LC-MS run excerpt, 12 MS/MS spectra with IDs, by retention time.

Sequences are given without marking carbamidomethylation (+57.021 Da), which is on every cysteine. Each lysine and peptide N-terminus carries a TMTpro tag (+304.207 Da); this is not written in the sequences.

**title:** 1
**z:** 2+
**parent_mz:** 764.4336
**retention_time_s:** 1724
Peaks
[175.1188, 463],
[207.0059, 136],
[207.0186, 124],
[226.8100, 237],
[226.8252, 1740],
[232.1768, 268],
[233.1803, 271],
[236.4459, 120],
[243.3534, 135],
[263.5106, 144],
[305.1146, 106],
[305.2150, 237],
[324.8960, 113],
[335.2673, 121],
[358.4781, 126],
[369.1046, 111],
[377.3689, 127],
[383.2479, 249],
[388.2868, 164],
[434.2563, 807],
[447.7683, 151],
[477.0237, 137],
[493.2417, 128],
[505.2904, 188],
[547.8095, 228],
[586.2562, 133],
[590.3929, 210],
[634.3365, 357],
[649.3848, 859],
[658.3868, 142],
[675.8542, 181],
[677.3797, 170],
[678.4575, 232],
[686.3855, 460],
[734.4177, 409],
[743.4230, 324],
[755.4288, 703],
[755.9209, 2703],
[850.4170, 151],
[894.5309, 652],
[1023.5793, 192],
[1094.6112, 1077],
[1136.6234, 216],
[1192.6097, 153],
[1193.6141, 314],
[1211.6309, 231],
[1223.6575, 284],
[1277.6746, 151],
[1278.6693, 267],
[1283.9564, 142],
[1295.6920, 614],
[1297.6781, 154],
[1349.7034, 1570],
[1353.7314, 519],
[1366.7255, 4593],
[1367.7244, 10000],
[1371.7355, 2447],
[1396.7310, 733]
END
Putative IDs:
- EAEESAKR (0.99)
Bond coverage: 6 of 7 | Residues whose order the peaks leave open: A6-K7
What each peak is: 175.1188 = y1; 305.2150 = intact tag; 383.2479 = y4²⁺; 434.2563 = b1; 447.7683 = y5²⁺; 505.2904 = b2; 547.8095 = y7²⁺; 590.3929 = y2-NH3; 634.3365 = b3; 677.3797 = b7²⁺; 678.4575 = y3; 755.4288 = precursor-H2O²⁺; 755.9209 = precursor-NH3²⁺; 850.4170 = b5; 894.5309 = y5; 1023.5793 = y6; 1094.6112 = y7

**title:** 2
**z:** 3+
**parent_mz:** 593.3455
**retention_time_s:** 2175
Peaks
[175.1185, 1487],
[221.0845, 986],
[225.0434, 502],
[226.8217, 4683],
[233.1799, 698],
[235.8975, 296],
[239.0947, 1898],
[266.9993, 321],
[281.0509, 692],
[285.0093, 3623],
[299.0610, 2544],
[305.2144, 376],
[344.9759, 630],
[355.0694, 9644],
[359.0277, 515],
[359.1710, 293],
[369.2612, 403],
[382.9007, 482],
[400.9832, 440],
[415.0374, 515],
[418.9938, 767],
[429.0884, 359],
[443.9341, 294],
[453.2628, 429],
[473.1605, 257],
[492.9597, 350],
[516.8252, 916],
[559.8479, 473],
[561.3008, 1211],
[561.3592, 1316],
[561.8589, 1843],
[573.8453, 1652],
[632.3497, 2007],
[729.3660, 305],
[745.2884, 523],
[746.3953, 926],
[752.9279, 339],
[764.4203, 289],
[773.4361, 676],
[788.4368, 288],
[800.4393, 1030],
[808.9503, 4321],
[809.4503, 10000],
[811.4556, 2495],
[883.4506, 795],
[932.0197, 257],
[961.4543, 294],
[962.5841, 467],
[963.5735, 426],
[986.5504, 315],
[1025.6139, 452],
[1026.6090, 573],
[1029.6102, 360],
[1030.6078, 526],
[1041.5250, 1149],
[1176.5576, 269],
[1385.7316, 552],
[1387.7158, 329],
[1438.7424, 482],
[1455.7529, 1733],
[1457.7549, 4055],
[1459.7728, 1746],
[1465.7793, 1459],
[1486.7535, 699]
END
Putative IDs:
- KGTHNPNFVR (0.90)
Bond coverage: 6 of 9 | Residues whose order the peaks leave open: G2-T3, P6-F8
What each peak is: 175.1185 = y1; 305.2144 = intact tag; 369.2612 = b1²⁺; 516.8252 = b4²⁺; 573.8453 = b5²⁺; 632.3497 = y5; 729.3660 = y6-NH3; 746.3953 = y6; 752.9279 = b8²⁺; 883.4506 = y7; 1041.5250 = y9

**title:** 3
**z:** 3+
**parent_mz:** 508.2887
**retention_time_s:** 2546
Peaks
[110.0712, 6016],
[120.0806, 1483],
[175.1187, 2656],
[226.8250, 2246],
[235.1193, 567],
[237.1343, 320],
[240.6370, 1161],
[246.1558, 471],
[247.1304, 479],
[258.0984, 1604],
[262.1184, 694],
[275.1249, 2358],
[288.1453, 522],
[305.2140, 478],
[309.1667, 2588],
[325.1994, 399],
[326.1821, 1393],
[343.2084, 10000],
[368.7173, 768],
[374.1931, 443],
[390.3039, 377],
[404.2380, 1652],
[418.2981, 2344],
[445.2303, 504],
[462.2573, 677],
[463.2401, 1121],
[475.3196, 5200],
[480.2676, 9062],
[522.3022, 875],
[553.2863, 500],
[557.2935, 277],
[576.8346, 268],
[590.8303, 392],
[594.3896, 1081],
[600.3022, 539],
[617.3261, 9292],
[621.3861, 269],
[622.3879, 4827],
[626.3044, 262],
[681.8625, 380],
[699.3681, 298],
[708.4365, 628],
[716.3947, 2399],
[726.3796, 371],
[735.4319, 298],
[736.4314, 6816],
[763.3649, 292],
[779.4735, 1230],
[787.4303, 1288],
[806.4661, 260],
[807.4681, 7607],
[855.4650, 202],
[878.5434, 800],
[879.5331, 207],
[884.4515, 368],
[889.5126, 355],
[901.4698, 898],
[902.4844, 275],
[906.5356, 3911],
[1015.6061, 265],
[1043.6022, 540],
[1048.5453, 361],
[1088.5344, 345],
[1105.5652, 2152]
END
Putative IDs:
- LGFNAVHHPAR (0.99)
Bond coverage: 10 of 10 | Residues whose order the peaks leave open: none
What each peak is: 110.0712 = imm H; 120.0806 = imm F; 175.1187 = y1; 235.1193 = int. HP; 237.1343 = int. VH; 240.6370 = y4²⁺; 246.1558 = y2; 247.1304 = int. HH-CO; 262.1184 = int. FN; 275.1249 = int. HH; 305.2140 = intact tag; 309.1667 = y5²⁺; 325.1994 = y3-H2O; 326.1821 = y3-NH3; 343.2084 = y3; 374.1931 = int. VHH; 390.3039 = a1; 418.2981 = b1; 445.2303 = int. AVHH; 462.2573 = y4-H2O; 463.2401 = y4-NH3; 475.3196 = b2; 480.2676 = y4; 522.3022 = b7²⁺; 553.2863 = y10²⁺; 590.8303 = b8²⁺; 594.3896 = a3; 600.3022 = y5-NH3; 617.3261 = y5; 622.3879 = b3; 699.3681 = y6-NH3; 708.4365 = a4; 716.3947 = y6; 736.4314 = b4; 779.4735 = a5; 787.4303 = y7; 807.4681 = b5; 878.5434 = a6; 884.4515 = y8-NH3; 889.5126 = b6-NH3; 901.4698 = y8; 906.5356 = b6; 1015.6061 = a7; 1043.6022 = b7; 1048.5453 = y9; 1088.5344 = y10-NH3; 1105.5652 = y10

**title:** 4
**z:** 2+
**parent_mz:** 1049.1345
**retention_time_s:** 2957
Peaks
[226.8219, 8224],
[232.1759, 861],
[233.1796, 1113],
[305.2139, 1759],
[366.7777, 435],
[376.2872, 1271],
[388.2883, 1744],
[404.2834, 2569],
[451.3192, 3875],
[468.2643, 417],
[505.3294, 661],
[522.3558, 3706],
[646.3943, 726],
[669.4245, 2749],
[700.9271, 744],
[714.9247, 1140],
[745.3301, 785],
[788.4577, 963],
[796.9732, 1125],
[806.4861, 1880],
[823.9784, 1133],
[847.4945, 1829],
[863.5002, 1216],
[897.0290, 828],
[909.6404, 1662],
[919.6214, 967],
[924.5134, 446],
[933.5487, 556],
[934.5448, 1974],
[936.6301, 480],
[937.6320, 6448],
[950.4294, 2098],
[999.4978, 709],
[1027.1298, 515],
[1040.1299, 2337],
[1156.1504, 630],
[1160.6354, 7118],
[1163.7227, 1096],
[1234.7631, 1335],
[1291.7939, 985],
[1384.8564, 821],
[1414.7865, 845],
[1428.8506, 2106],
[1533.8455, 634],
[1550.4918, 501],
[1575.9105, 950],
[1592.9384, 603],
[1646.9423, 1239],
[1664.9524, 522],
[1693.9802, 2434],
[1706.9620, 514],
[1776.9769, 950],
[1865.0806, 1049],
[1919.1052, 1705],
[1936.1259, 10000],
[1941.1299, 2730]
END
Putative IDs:
- VTKPEAGHFAK (0.99)
Bond coverage: 9 of 10 | Residues whose order the peaks leave open: P4-E5
What each peak is: 305.2139 = intact tag; 376.2872 = a1; 404.2834 = b1; 451.3192 = y1; 505.3294 = b2; 522.3558 = y2; 646.3943 = b7²⁺; 669.4245 = y3; 714.9247 = b8²⁺; 788.4577 = b9²⁺; 796.9732 = y9²⁺; 806.4861 = y4; 823.9784 = b10²⁺; 847.4945 = y10²⁺; 863.5002 = y5; 909.6404 = a3; 919.6214 = b3-H2O; 934.5448 = y6; 937.6320 = b3; 1040.1299 = precursor-H2O²⁺; 1160.6354 = y8; 1163.7227 = b5; 1234.7631 = b6; 1291.7939 = b7; 1428.8506 = b8; 1575.9105 = b9; 1592.9384 = y9; 1646.9423 = b10; 1693.9802 = y10

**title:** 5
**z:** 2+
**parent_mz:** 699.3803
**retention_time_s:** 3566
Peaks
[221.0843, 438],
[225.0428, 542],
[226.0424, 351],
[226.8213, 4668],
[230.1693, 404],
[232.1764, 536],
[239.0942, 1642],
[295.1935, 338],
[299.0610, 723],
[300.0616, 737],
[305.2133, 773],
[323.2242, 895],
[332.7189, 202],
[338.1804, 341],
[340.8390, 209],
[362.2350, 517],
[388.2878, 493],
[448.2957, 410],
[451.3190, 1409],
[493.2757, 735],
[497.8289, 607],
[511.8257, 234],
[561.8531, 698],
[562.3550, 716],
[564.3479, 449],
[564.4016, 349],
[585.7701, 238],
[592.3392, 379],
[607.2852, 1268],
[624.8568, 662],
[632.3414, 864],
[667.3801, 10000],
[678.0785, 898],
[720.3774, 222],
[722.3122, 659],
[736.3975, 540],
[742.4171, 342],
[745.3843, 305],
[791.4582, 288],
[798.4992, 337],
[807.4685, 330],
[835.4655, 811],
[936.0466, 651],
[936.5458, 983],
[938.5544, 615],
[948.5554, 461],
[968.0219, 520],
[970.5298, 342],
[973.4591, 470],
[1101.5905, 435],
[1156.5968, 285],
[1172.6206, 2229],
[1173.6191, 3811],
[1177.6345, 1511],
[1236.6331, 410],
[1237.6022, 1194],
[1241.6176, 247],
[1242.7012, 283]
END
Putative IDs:
- GMVGSVLM[+15.9949]QR (0.90)
Bond coverage: 6 of 9 | Residues whose order the peaks leave open: G4-S5, M8-R10
What each peak is: 305.2133 = intact tag; 362.2350 = b1; 493.2757 = b2; 564.3479 = a3; 592.3392 = b3; 667.3801 = precursor-CH4SO²⁺; 736.3975 = b5; 742.4171 = y7-CH4SO; 807.4685 = a6; 835.4655 = b6; 948.5554 = b7

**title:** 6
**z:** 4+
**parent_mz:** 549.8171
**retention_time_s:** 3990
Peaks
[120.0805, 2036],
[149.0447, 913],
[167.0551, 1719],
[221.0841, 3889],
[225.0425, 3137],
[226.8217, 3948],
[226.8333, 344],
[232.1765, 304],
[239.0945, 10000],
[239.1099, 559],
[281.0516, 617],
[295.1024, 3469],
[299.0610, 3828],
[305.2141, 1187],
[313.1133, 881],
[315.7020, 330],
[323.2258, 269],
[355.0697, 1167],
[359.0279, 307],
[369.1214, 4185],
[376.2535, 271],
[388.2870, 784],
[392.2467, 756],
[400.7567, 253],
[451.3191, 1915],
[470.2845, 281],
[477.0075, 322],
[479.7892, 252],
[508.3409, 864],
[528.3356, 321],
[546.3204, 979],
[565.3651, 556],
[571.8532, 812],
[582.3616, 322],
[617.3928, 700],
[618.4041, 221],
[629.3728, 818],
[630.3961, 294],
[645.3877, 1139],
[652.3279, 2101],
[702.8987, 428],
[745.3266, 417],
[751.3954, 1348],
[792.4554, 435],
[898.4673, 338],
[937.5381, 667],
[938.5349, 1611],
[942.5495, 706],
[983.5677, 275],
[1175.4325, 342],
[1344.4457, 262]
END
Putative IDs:
- SPGVFFDSDKGK (0.99)
Bond coverage: 9 of 11 | Residues whose order the peaks leave open: P2-G3, D9-K10
What each peak is: 120.0805 = imm F; 305.2141 = intact tag; 392.2467 = b1; 451.3191 = y1; 508.3409 = y2; 528.3356 = y4²⁺; 546.3204 = b3; 571.8532 = y5²⁺; 617.3928 = a4; 629.3728 = y6²⁺; 645.3877 = b4; 702.8987 = y7²⁺; 792.4554 = b5

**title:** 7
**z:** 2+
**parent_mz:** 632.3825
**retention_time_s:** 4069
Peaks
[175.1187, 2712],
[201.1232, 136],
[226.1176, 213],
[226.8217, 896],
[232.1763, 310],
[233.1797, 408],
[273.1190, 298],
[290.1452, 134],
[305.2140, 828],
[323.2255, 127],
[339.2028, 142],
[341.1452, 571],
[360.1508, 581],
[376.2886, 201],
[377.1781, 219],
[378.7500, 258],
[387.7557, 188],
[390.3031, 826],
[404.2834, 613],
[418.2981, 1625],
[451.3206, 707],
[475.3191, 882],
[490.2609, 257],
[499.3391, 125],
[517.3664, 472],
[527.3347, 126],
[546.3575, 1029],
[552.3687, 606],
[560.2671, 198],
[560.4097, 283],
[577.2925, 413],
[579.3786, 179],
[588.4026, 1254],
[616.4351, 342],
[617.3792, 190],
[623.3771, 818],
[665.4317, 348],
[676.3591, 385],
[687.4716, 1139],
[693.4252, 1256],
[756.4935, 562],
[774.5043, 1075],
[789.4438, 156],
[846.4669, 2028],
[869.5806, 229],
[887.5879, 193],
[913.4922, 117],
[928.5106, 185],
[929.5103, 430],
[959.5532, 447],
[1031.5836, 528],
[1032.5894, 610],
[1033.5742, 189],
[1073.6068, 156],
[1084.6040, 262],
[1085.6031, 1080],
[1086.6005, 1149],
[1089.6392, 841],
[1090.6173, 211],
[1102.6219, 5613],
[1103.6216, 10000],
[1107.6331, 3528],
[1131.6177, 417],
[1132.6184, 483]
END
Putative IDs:
- IGLVSISDR (0.99)
Bond coverage: 8 of 8 | Residues whose order the peaks leave open: none
What each peak is: 175.1187 = y1; 273.1190 = y2-NH3; 290.1452 = y2; 305.2140 = intact tag; 360.1508 = y3-NH3; 377.1781 = y3; 390.3031 = a1; 418.2981 = b1; 475.3191 = b2; 490.2609 = y4; 560.2671 = y5-NH3; 560.4097 = a3; 577.2925 = y5; 588.4026 = b3; 623.3771 = precursor-H2O²⁺; 676.3591 = y6; 687.4716 = b4; 756.4935 = b5-H2O; 774.5043 = b5; 789.4438 = y7; 846.4669 = y8; 869.5806 = b6-H2O; 887.5879 = b6; 1089.6392 = b8

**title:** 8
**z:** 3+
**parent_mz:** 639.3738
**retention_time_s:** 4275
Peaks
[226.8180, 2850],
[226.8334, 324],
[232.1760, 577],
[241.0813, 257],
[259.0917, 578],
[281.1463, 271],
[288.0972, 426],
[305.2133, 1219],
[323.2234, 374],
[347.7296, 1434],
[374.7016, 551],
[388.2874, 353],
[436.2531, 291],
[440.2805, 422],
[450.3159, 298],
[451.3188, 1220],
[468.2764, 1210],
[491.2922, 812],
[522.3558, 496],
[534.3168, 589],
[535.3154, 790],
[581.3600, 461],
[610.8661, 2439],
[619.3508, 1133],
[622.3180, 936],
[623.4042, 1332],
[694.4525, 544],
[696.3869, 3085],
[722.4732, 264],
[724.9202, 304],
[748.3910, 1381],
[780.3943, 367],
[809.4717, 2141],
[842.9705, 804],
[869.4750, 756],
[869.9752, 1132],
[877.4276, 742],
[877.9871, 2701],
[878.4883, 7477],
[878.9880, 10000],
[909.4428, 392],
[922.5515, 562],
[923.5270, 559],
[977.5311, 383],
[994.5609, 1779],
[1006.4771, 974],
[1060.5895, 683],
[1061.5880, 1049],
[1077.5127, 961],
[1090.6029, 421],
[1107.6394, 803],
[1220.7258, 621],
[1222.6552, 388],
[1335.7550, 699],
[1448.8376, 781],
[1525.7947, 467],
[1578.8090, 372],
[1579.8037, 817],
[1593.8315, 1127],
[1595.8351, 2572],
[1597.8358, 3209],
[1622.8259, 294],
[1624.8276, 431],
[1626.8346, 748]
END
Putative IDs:
- YLDLIANDKSR (0.99)
Bond coverage: 8 of 10 | Residues whose order the peaks leave open: K9-R11
What each peak is: 305.2133 = intact tag; 347.7296 = y3²⁺; 440.2805 = a1; 468.2764 = b1; 581.3600 = b2; 610.8661 = y8²⁺; 694.4525 = y3; 696.3869 = b3; 724.9202 = y10²⁺; 809.4717 = b4; 922.5515 = b5; 923.5270 = y5; 977.5311 = y6-NH3; 994.5609 = y6; 1090.6029 = b7-NH3; 1107.6394 = b7; 1220.7258 = y8; 1222.6552 = b8; 1335.7550 = y9; 1448.8376 = y10

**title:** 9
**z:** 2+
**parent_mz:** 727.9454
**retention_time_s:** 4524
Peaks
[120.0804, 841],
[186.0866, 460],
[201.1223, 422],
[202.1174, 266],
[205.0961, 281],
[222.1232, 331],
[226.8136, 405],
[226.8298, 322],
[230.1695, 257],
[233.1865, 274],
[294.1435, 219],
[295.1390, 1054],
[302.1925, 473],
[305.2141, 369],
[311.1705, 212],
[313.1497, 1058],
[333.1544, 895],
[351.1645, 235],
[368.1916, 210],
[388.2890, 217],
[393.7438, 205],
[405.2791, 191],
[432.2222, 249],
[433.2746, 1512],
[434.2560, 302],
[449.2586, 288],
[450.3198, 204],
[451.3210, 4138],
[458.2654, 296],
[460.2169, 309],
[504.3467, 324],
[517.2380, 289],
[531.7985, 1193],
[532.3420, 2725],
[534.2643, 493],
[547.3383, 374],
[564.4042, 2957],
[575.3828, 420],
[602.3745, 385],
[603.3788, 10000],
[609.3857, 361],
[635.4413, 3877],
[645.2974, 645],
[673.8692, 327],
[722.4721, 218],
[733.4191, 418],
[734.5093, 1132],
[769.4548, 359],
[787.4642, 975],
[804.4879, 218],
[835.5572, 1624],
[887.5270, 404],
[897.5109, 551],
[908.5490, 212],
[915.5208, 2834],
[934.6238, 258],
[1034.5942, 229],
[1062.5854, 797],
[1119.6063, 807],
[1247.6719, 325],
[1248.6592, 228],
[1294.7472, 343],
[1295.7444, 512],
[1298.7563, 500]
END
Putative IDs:
- ELWLTGK (0.90)
Bond coverage: 5 of 6 | Residues whose order the peaks leave open: T5-G6
What each peak is: 305.2141 = intact tag; 434.2560 = b1; 451.3210 = y1; 547.3383 = b2; 609.3857 = y3; 722.4721 = y4; 733.4191 = b3; 908.5490 = y5
Apparently also in the isolation window: QVAPSQFGQVTVALK/3 at m/z 727.77, with 532.3420 = b2; 564.4042 = y2; 603.3788 = b3; 635.4413 = y3; 734.5093 = y4; 787.4642 = b5; 835.5572 = y5; 915.5208 = b6; 934.6238 = y6; 1062.5854 = b7; 1119.6063 = b8; 1247.6719 = b9

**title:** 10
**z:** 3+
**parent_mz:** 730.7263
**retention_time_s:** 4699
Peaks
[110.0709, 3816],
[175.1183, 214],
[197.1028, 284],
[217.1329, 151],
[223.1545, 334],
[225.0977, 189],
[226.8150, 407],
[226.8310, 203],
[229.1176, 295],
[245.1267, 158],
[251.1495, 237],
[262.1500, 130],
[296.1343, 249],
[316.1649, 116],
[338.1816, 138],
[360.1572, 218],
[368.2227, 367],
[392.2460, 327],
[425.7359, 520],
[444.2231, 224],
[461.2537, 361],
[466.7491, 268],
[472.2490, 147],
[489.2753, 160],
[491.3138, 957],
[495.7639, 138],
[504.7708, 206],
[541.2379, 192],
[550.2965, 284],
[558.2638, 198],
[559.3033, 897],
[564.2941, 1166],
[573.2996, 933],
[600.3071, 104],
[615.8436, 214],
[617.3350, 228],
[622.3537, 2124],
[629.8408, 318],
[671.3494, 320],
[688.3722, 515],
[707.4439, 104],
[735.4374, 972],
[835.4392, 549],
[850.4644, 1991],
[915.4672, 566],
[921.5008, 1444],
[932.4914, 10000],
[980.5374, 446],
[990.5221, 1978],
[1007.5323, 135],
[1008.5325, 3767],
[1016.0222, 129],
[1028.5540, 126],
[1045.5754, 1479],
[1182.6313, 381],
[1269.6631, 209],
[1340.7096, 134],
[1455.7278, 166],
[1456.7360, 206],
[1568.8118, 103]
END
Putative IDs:
- SVMIDASHLPFAQNISR (0.99)
Bond coverage: 15 of 16 | Residues whose order the peaks leave open: N14-I15
What each peak is: 110.0709 = imm H; 175.1183 = y1; 197.1028 = int. SH-CO; 223.1545 = int. HL-CO; 225.0977 = int. SH; 229.1176 = int. ID; 245.1267 = y2-NH3; 251.1495 = int. HL; 262.1500 = y2; 296.1343 = int. ASH; 316.1649 = int. PFA; 338.1816 = int. SHL; 360.1572 = int. MID; 392.2460 = b1; 444.2231 = int. PFAQ; 466.7491 = y8²⁺; 472.2490 = y4-NH3; 489.2753 = y4; 491.3138 = b2; 558.2638 = int. PFAQN; 564.2941 = b8-H2O²⁺; 573.2996 = b8²⁺; 600.3071 = y5-NH3; 617.3350 = y5; 622.3537 = b3; 629.8408 = b9²⁺; 671.3494 = y6-NH3; 688.3722 = y6; 707.4439 = a4; 735.4374 = b4; 835.4392 = y7; 850.4644 = b5; 915.4672 = y8-NH3; 921.5008 = b6; 932.4914 = y8; 980.5374 = a7; 990.5221 = b7-H2O; 1008.5325 = b7; 1028.5540 = y9-NH3; 1045.5754 = y9; 1182.6313 = y10; 1269.6631 = y11; 1340.7096 = y12; 1455.7278 = y13; 1456.7360 = y13+i; 1568.8118 = y14

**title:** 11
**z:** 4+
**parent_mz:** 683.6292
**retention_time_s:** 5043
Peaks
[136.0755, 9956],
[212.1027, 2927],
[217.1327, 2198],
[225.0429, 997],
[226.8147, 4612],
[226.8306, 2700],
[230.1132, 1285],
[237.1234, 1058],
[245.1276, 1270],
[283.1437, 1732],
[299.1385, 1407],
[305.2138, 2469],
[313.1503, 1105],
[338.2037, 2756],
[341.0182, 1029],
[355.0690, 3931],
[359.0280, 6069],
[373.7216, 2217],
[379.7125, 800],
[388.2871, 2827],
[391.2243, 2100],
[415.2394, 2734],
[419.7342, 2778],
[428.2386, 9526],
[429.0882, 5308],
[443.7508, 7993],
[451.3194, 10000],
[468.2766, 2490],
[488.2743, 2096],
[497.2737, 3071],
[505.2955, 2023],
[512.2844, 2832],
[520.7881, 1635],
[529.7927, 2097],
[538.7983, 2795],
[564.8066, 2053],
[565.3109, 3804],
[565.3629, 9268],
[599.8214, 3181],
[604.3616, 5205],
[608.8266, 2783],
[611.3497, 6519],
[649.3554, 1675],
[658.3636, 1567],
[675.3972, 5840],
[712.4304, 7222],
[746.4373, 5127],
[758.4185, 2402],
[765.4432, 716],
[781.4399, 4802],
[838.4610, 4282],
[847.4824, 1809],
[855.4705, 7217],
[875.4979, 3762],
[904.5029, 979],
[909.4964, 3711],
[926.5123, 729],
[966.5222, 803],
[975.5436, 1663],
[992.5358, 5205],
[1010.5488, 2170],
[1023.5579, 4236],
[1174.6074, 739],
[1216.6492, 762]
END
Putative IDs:
- EAVAATGATASVIYVPAPFCK (0.99)
Bond coverage: 13 of 20 | Residues whose order the peaks leave open: E1-A2, T9-V15
What each peak is: 136.0755 = imm Y; 212.1027 = int. ATG-H2O; 217.1327 = int. PF-CO; 230.1132 = int. ATG; 245.1276 = int. PF; 305.2138 = intact tag; 379.7125 = y3²⁺; 428.2386 = y4²⁺; 451.3194 = y1; 505.2955 = b2; 512.2844 = y6²⁺; 604.3616 = b3; 611.3497 = y2; 675.3972 = b4; 746.4373 = b5; 758.4185 = y3; 847.4824 = b6; 855.4705 = y4; 904.5029 = b7; 926.5123 = y5; 975.5436 = b8; 1023.5579 = y6; 1216.6492 = b11-H2O
Apparently also in the isolation window: YVDVGATYYFNK/3 at m/z 683.37, with 565.3629 = y2; 712.4304 = y3; 781.4399 = b4; 838.4610 = b5; 875.4979 = y4; 909.4964 = b6; 1010.5488 = b7

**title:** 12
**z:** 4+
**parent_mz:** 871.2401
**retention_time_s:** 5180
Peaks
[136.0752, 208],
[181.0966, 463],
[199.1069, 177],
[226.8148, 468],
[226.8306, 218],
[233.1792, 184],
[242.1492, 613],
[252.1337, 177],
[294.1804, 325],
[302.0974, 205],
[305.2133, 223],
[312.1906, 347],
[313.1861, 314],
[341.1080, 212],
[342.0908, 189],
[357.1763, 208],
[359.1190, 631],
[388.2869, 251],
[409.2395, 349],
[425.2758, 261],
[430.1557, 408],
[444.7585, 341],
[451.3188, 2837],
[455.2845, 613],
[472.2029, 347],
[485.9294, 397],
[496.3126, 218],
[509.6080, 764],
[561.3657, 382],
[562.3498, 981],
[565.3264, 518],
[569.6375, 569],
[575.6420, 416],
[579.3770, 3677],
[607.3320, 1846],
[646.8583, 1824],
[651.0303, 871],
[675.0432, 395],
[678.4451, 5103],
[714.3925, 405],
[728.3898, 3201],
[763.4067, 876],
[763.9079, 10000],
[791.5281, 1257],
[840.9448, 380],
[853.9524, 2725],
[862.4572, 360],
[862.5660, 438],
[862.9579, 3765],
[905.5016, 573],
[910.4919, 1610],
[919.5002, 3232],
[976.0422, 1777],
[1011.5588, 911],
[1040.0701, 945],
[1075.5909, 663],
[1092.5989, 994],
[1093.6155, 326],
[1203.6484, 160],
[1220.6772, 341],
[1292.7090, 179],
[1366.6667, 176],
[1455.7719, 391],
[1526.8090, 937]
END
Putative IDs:
- KGNGYYYAPTLLAGALQDDAIVQK (0.90)
Bond coverage: 6 of 23 | Residues whose order the peaks leave open: K1-L16, Q17-D19
What each peak is: 136.0752 = imm Y; 242.1492 = int. LAG; 294.1804 = int. PTL-H2O; 302.0974 = int. DDA; 305.2133 = intact tag; 312.1906 = int. PTL; 313.1861 = int. ALQ; 357.1763 = int. LQD; 359.1190 = int. QDD; 425.2758 = int. PTLL; 430.1557 = int. QDDA; 451.3188 = y1; 472.2029 = int. LQDD; 496.3126 = int. PTLLA; 561.3657 = y2-H2O; 562.3498 = y2-NH3; 579.3770 = y2; 678.4451 = y3; 791.5281 = y4; 853.9524 = b10-NH3²⁺; 862.5660 = y5; 910.4919 = b11-NH3²⁺; 1075.5909 = y7-NH3; 1203.6484 = y8-NH3; 1220.6772 = y8

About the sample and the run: Proteolysis was carried out with trypsin. The instrument used was Orbitrap Fusion Lumos.